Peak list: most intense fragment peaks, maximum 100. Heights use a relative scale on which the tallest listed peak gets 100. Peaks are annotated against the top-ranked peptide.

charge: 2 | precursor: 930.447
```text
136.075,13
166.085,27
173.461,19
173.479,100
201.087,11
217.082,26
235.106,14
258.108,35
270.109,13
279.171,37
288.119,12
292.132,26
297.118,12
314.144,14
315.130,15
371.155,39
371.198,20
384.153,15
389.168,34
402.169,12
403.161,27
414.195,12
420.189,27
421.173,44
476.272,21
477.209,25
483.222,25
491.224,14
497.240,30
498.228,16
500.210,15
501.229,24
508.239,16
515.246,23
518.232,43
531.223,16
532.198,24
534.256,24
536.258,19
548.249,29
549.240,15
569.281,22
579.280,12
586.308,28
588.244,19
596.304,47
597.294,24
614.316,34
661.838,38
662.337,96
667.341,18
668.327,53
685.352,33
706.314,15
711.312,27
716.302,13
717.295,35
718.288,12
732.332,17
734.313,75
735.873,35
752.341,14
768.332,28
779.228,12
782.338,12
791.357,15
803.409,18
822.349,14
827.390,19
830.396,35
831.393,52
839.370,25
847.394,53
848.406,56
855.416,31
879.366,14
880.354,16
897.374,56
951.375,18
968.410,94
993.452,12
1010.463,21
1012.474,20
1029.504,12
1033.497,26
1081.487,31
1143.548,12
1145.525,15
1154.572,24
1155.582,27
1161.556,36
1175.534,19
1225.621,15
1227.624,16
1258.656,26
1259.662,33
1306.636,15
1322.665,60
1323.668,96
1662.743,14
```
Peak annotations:
* 136.08 = imm(Y)
* 166.09 = y1
* 279.17 = y2
* 297.12 = internal-AEN-H2O
* 314.14 = internal-GQQ
* 315.13 = internal-AEN
* 403.16 = internal-YQE-H2O
* 414.20 = b4
* 420.19 = internal-QQY
* 421.17 = internal-YQE
* 477.21 = internal-YGQQ
* 483.22 = b5-H2O
* 501.23 = b5
* 534.26 = internal-YQEL
* 548.25 = internal-QQYQ
* 596.30 = b6-H2O
* 597.29 = b6-NH3
* 614.32 = b6
* 667.34 = b7-H2O
* 668.33 = b7-NH3
* 685.35 = b7
* 827.39 = y6
* 830.40 = b8-H2O
* 831.39 = b8-NH3
* 848.41 = b8
* 1012.47 = y8
* 1033.50 = b10
* 1143.55 = b11-H2O
* 1161.56 = b11
* 1175.53 = y9
Candidate peptides: {"VAENSIAYGQQYQELF": "99%"}
Formula: C84H122N20O28
Monoisotopic mass: 1858.8737 Da
Bond coverage: 9 of 15

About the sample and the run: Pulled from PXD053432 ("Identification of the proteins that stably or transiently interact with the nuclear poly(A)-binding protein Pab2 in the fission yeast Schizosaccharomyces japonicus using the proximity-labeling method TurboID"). The sample analysed here came from Schizosaccharomyces japonicus. Experimental condition: material: vegetative cells; genotype: parental strain (untagged); treatment: no bait (parental control); extract: streptavidin enrichment of biotinylated proteins. Protease for the digest: trypsin. The mass spectrometer used was Orbitrap Fusion, with HCD as the fragmentation method.